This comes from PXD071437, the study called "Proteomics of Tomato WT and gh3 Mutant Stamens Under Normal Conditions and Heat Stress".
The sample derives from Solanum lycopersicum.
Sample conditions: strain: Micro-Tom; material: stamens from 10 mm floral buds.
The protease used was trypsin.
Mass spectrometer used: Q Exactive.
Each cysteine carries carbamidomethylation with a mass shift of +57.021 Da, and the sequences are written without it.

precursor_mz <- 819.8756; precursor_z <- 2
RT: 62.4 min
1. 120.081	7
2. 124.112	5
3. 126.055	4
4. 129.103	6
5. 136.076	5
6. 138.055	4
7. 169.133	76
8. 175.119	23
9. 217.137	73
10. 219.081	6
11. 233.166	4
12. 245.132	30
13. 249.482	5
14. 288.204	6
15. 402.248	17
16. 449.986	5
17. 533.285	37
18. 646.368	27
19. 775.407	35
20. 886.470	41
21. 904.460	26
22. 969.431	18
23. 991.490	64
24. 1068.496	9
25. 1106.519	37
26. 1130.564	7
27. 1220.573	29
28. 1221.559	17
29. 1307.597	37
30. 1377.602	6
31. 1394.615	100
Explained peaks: 175.119 y1 | 217.137 a2 | 219.081 int. MS | 245.132 b2 | 288.204 y2 | 402.248 y3 | 533.285 y4 | 646.368 y5 | 775.407 y6 | 904.460 y7 | 991.490 y8 | 1106.519 y9 | 1220.573 y10 | 1307.597 y11 | 1377.602 y12-NH3 | 1394.615 y12
Putative IDs:
1) LMSSNDSEEIMNIR 0.99
Error: -1.4 ppm
Matched intensity: 72%
Cleavages seen: 12 of 13
Organism: Solanum lycopersicum